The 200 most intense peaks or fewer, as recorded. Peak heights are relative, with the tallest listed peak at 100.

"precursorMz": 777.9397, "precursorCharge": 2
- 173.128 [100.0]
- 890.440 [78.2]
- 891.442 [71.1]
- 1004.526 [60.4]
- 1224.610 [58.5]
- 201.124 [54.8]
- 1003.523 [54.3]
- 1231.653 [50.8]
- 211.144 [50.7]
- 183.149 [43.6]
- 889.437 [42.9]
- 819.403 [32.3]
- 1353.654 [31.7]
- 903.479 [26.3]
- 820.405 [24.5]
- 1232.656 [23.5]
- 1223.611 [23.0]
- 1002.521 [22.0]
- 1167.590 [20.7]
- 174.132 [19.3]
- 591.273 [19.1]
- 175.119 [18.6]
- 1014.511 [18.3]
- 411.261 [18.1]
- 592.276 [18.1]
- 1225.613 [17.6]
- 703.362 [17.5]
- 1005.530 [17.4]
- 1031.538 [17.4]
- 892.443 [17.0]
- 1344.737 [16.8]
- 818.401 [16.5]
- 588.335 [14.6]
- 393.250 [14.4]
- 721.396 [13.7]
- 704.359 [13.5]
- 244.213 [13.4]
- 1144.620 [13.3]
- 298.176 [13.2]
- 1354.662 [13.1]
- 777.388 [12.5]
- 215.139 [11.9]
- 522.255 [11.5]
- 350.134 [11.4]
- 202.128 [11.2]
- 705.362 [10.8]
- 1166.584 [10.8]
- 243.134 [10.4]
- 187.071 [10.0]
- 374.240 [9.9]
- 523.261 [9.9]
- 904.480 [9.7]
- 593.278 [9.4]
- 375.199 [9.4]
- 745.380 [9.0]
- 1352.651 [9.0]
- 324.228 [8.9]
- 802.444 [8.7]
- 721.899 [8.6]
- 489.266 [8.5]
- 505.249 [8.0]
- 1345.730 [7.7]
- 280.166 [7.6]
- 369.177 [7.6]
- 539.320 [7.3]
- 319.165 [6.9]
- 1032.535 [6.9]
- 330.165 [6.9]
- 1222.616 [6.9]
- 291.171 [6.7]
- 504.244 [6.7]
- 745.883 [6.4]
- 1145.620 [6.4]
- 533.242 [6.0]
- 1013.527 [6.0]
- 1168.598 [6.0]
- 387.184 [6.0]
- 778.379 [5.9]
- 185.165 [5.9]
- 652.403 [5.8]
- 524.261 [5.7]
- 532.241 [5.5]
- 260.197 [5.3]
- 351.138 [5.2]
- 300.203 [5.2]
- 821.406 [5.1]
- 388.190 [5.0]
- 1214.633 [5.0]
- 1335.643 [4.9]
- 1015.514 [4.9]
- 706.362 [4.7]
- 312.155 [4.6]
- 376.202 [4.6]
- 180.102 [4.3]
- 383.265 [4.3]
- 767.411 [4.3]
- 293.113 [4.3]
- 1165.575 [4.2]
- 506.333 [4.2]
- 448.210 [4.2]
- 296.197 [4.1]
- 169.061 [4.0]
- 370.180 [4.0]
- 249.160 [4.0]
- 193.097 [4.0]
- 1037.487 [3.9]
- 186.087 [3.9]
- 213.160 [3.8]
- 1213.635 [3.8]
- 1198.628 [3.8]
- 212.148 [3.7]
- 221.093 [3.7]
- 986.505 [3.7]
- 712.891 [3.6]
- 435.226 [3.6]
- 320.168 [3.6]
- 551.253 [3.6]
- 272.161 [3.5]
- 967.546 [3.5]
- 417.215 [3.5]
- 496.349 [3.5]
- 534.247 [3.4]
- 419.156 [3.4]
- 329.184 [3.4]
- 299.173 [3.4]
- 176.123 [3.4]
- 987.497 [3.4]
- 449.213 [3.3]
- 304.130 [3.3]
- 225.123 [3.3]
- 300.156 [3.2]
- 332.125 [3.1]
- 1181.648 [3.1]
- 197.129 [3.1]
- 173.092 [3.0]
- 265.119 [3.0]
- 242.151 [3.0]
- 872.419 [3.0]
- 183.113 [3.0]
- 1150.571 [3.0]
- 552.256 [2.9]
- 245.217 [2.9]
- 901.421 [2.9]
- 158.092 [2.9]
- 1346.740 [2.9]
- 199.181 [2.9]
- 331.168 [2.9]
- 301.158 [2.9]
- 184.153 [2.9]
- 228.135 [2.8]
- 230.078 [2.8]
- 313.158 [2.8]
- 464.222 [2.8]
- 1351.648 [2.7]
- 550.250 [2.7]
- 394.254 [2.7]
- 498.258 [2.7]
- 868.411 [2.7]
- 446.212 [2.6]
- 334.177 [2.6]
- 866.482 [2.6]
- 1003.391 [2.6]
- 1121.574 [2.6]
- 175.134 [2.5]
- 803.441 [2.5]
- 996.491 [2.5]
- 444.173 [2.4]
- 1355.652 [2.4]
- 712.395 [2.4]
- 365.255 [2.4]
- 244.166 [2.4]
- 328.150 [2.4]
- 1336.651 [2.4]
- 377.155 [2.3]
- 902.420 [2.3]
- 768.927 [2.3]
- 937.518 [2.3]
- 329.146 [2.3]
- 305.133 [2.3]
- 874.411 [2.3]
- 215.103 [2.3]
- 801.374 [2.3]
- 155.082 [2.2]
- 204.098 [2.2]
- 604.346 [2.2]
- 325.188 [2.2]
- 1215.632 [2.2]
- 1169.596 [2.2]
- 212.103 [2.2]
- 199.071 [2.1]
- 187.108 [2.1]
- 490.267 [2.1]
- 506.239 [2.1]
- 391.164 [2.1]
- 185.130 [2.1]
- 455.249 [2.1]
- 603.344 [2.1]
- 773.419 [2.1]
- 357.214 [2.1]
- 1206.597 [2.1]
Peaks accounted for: y2 at 260.20; y3 at 374.24; y4 at 489.27; y5 at 588.34; y6 at 703.36; y8 at 903.48; y9 at 1031.54; y10 at 1144.62; y11 at 1231.65; y12 at 1344.74; y13++ at 721.40; b2 at 211.14; b3 at 324.23; b4 at 411.26; b6 at 652.40; b9 at 967.55; b11 at 1181.65; y3-NH3 at 357.21; y9-H2O at 1013.53; y9-NH3 at 1014.51; y11-H2O at 1213.64; y11-NH3 at 1214.63; y13-H2O++ at 712.40; y13-NH3++ at 712.89; b4-H2O at 393.25; b5-H2O at 506.33; a2 at 183.15; a4 at 383.27; PIS-H2O internal at 280.17; PIS internal at 298.18; VDN internal at 329.15; SLQ internal at 329.18; DVDN internal at 444.17; PISLQ internal at 539.32; a2 M+1 at 184.15; b2 M+1 at 212.15; b4-H2O M+1 at 394.25; y4 M+1 at 490.27; y13++ M+1 at 721.90; y8 M+1 at 904.48; y9-NH3 M+1 at 1015.51; y9 M+1 at 1032.54; y10 M+1 at 1145.62; y11-NH3 M+1 at 1215.63; y11 M+1 at 1232.66; y12 M+1 at 1345.73; y12 M+2 at 1346.74
Possible sequences:
#1 LPISLQTVDVDNIK [99%]
Explained intensity: 27%
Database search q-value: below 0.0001
Precursor neutral mass: 1553.865 Da
Residues whose order the peaks leave open: T7-V8, I13-K14
Looks chimeric with: SLEGYIANISEAER/2 at m/z 776.39, with y1 at 175.12; b2 at 201.12; b3 at 330.17; y3 at 375.20; y4 at 504.24; b5 at 550.25; y5 at 591.27; y6 at 704.36; y7 at 818.40; y8 at 889.44; y9 at 1002.52; y12 at 1351.65

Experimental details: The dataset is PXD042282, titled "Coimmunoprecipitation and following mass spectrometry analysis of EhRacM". Material from Entamoeba histolytica HM-1:IMSS was analysed. Sample details: strain: HM-1:IMSS; material: trophozoites; genotype: HA-EhRacM overexpression; treatment: DSP crosslinking; medium: BIS medium; extract: anti-HA co-immunoprecipitation eluate. Proteolysis: trypsin. MS/MS acquired on Orbitrap Fusion Lumos.